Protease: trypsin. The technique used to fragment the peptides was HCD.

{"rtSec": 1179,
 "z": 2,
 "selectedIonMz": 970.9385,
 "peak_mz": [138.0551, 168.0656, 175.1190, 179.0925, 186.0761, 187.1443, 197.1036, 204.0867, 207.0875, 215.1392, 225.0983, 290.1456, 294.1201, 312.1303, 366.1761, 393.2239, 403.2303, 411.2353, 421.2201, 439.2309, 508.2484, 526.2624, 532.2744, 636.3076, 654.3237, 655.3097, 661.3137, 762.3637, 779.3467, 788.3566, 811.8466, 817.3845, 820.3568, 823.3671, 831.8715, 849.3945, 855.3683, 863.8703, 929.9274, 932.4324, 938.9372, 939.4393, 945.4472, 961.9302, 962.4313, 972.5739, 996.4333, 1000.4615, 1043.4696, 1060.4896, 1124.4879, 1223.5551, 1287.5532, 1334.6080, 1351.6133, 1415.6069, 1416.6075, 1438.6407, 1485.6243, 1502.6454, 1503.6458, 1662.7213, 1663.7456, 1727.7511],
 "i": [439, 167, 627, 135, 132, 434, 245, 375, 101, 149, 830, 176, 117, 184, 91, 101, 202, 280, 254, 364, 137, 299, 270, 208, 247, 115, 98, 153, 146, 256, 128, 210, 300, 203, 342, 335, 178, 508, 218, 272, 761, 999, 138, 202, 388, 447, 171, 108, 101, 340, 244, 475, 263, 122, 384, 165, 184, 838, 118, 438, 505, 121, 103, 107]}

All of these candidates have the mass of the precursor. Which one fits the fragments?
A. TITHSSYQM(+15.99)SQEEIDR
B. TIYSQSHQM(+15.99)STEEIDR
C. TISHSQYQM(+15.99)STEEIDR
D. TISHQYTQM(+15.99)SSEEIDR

Choice C, TISHSQYQM(+15.99)STEEIDR. Totals of matched b and y ions: 7 for A, 13 for B, 20 for C and 10 for D.

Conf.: 99%
Peak identities: 175.1190 = y1 | 187.1443 = a2 | 197.1036 = int SH-CO | 207.0875 = int SH-H2O | 215.1392 = b2 | 225.0983 = int SH | 290.1456 = y2 | 294.1201 = int SHS-H2O | 312.1303 = int SHS | 403.2303 = y3 | 411.2353 = a4 | 421.2201 = b4-H2O | 439.2309 = b4 | 508.2484 = b5-H2O | 526.2624 = b5 | 532.2744 = y4 | 636.3076 = b6-H2O | 654.3237 = b6 | 661.3137 = y5 | 762.3637 = y6 | 788.3566 = y13-CH4SO++ | 811.8466 = y13-NH3++ | 817.3845 = b7 | 820.3568 = y13++ | 831.8715 = y14-CH4SO++ | 849.3945 = y7 | 863.8703 = y14++ | 932.4324 = y8-CH4SO | 938.9372 = parent-CH4SO++ | 939.4393 = parent-CH4SO++ isotope | 945.4472 = b8 | 961.9302 = parent-H2O++ | 962.4313 = parent-NH3++ | 996.4333 = y8 | 1060.4896 = y9-CH4SO | 1124.4879 = y9 | 1223.5551 = y10-CH4SO | 1287.5532 = y10 | 1351.6133 = y11-CH4SO | 1415.6069 = y11 | 1416.6075 = y11 isotope | 1438.6407 = y12-CH4SO | 1485.6243 = y12-NH3 | 1502.6454 = y12 | 1503.6458 = y12 isotope